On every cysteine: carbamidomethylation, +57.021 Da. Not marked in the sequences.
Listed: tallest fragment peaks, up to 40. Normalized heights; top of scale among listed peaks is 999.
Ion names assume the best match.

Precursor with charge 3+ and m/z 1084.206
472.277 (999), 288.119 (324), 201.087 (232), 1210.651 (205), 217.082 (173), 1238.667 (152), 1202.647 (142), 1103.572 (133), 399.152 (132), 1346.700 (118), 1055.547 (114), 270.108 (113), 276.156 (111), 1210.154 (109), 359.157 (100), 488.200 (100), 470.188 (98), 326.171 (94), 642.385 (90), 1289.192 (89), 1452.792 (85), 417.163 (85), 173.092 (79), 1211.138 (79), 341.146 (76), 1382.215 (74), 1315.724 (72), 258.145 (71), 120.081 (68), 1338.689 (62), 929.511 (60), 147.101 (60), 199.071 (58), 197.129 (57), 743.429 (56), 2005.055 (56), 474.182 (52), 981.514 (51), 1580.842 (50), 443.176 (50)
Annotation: 173.092 (a2) | 197.129 (int PV) | 199.071 (int ES-H2O) | 201.087 (b2) | 217.082 (int ES) | 258.145 (y2-H2O) | 270.108 (b3-H2O) | 276.156 (y2) | 288.119 (b3) | 326.171 (int PVE) | 359.157 (int SEAA) | 399.152 (b4-H2O) | 417.163 (b4) | 470.188 (b5-H2O) | 472.277 (y4) | 488.200 (b5) | 642.385 (y6) | 743.429 (y7) | 929.511 (y8) | 1055.547 (y19^2+) | 1103.572 (y10) | 1202.647 (y11) | 1210.154 (y22^2+) | 1210.651 (y22^2+ iso1) | 1238.667 (y23^2+) | 1289.192 (y24^2+) | 1315.724 (y12) | 1346.700 (y25^2+) | 1382.215 (y26^2+) | 1452.792 (y13) | 1580.842 (y14)
Match: AESEAADTGPLVTEADIQHIVSSWTGIPVEK - almost certain
Modifications: none; Molecular formula: C142H224N36O51; Theoretical neutral mass: 3249.6041 Da; Explained intensity: 89%; Bonds covered: 19 of 30; Order not fixed by the main ion series: A1-E2, P10-V12, T13-I17, G26-I27, P28-V29, E30-K31

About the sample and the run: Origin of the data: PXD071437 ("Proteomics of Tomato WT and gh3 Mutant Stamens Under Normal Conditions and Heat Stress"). Organism(s): Solanum lycopersicum. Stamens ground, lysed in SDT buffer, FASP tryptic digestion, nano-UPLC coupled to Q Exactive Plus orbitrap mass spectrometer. Conditions of this sample: strain: Micro-Tom; material: stamens from 10 mm floral buds. The enzyme used for digestion was trypsin.